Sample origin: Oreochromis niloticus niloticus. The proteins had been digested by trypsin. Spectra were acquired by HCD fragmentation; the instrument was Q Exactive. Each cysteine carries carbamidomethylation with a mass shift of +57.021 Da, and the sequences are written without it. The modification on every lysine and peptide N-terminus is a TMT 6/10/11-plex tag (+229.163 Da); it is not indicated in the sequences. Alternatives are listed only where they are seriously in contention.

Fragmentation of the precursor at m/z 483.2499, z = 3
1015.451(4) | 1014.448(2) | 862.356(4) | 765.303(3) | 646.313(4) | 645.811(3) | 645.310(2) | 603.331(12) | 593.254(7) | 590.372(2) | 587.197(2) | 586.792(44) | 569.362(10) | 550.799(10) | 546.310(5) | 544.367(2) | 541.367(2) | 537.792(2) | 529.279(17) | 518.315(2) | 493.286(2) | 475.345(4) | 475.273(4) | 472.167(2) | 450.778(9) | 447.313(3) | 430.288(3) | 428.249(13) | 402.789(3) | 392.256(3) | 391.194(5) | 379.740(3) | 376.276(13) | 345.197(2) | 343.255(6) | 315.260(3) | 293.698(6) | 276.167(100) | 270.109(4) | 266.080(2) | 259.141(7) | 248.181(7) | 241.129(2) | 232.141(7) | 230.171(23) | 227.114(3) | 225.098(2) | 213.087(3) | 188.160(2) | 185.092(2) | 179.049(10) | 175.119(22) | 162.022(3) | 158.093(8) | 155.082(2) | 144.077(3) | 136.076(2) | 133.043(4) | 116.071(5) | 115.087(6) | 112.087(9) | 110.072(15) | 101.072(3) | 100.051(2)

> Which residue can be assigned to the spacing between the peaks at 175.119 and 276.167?
Spacing 101.048 -> threonine (T), residue mass 101.048.

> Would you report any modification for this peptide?
No.

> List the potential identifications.
ISRPGDSDDTR
Confidence: very strong, 99%

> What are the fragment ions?
  112.087 immonium R-17
  155.082 internal-PG
  158.093 y1-17
  175.119 y1
  230.171 cleaved tag
  259.141 y2-17
  270.109 internal-PGD
  276.167 y2
  293.698 b3^2
  315.260 a1
  343.255 b1
  391.194 y3
  428.249 b6^2
  430.288 b2
  472.167 internal-PGDSD
  529.279 b8^2
  569.362 b3-17
  586.792 b9^2
  587.197 internal-PGDSDD
  593.254 y5
  765.303 y7
  862.356 y8